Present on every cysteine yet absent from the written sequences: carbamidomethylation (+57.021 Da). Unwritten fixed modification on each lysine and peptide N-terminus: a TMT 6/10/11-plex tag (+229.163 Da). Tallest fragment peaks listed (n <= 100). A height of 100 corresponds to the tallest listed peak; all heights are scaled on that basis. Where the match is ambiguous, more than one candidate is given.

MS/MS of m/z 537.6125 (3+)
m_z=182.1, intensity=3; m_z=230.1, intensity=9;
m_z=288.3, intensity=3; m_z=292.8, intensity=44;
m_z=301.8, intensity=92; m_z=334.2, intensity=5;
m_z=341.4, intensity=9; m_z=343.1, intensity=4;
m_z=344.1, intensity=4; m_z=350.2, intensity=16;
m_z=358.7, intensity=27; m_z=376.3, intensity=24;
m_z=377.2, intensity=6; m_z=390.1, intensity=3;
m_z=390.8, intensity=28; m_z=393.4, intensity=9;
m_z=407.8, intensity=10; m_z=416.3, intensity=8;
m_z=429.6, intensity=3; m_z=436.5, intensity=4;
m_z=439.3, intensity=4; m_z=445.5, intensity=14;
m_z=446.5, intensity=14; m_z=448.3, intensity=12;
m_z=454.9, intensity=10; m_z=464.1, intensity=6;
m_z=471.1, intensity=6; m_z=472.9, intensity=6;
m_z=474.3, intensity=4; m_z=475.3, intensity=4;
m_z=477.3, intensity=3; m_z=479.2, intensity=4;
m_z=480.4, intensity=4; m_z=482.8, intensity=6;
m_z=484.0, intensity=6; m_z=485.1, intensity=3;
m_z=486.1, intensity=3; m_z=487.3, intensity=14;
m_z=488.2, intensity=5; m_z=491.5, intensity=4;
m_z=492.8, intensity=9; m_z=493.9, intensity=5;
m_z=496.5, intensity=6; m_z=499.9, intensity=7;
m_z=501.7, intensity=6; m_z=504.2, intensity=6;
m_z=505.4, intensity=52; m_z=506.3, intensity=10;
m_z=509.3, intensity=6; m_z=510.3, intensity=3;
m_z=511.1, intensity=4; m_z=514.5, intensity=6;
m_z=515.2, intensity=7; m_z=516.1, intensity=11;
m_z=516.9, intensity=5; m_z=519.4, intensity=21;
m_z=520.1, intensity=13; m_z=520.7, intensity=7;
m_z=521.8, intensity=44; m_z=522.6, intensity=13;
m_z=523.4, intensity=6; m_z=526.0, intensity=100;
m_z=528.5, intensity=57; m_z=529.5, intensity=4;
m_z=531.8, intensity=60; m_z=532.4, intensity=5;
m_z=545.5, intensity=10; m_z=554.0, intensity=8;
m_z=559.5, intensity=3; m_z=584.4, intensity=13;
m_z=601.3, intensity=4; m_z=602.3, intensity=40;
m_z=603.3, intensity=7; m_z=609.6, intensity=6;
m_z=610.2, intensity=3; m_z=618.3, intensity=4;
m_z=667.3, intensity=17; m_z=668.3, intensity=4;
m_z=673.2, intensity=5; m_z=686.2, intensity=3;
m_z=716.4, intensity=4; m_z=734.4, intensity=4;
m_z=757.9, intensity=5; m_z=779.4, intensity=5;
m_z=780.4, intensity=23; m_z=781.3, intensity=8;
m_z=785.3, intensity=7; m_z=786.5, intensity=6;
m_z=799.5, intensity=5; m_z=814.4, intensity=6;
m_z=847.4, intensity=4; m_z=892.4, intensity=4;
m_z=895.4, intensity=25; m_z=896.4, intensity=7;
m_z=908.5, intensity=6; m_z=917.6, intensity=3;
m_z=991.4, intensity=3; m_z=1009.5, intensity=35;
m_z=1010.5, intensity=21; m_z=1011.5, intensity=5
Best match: NCYLDNPEK (99%)
Mods: only the fixed ones | Calculated mass: 1609.8176 Da | Share of listed intensity explained: 44% | Backbone bonds with an ion: 7 of 8 | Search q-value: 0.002 | Protein's organism: Rattus norvegicus | Neutral mass: 1609.816 Da
What each peak is: 301.8 y3²⁺; 358.7 y4²⁺; 376.3 y1; 377.2 y1 isotope; 390.8 b4²⁺; 416.3 y5²⁺; 448.3 b5²⁺; 472.9 y6²⁺; 487.3 y2-H2O or b2-NH3; 504.2 b2; 505.4 b6²⁺ or y2; 531.8 precursor-H2O³⁺; 554.0 b7²⁺; 584.4 y3-H2O; 602.3 y3; 603.3 y3 isotope; 667.3 b3; 668.3 b3 isotope; 716.4 y4; 780.4 b4; 781.3 b4 isotope; 895.4 b5; 896.4 b5 isotope; 1009.5 b6; 1010.5 b6 isotope

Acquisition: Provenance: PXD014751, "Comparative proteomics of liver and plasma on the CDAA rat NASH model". Biological source: Rattus norvegicus. Proteins were proteolysed with trypsin. Which instrument and fragmentation? Orbitrap Fusion Lumos and CID. MS2 resolution: low (0.5 m/z tolerance).